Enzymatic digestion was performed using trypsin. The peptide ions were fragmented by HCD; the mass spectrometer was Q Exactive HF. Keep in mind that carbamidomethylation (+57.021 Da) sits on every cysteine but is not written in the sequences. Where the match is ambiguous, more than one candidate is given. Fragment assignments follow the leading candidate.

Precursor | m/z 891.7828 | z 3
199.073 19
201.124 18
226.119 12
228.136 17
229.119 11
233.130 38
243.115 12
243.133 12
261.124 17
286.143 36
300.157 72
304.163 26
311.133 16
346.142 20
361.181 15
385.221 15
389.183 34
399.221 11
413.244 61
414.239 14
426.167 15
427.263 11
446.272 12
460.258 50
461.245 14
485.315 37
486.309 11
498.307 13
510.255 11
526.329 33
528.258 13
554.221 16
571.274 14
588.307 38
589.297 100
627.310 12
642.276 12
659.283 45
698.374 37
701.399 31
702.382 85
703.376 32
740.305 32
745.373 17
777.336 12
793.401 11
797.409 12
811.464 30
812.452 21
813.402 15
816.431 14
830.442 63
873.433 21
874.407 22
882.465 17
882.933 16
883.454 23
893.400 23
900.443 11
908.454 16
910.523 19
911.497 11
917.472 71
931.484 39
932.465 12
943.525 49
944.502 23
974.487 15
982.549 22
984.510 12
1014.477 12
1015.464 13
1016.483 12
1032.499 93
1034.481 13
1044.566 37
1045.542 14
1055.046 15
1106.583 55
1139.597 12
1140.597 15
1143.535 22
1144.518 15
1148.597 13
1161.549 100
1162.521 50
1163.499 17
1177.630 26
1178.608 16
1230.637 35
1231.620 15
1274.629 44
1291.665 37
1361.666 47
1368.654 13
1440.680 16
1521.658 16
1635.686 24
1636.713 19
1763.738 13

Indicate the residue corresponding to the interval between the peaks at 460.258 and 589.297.
The peaks are 129.039 apart, matching glutamate (E) with residue mass 129.043.

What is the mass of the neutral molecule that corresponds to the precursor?
Applying (m/z − 1.00728) × 3 yields 2672.327 Da.

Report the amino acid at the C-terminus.
Arginine [R].

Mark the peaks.
201.124 is int SL, 228.136 is int VQ, 229.119 is int VE, 243.133 is int EL, 286.143 is y4-H2O 2+, 300.157 is b3, 304.163 is y2, 413.244 is b4, 460.258 is y3, 526.329 is b5, 589.297 is y4, 698.374 is b7, 702.382 is y5, 811.464 is b8, 813.402 is y6-NH3, 830.442 is y6, 900.443 is y7-NH3, 910.523 is b9, 917.472 is y7, 1014.477 is y8-H2O, 1015.464 is y8-NH3, 1032.499 is y8, 1143.535 is y9-H2O, 1144.518 is y9-NH3, 1161.549 is y9, 1274.629 is y10, 1361.666 is y11

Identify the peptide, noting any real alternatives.
* AVELLGDIVQNCSLEDSQIEK[Formyl]ER	probable, 90%

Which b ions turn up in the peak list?
b3, b4, b5, b7, b8 and b9.

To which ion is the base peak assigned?
For m/z 1161.549, the assignment is y9: the last 9 residues (EDSQIEKER), charge 1+.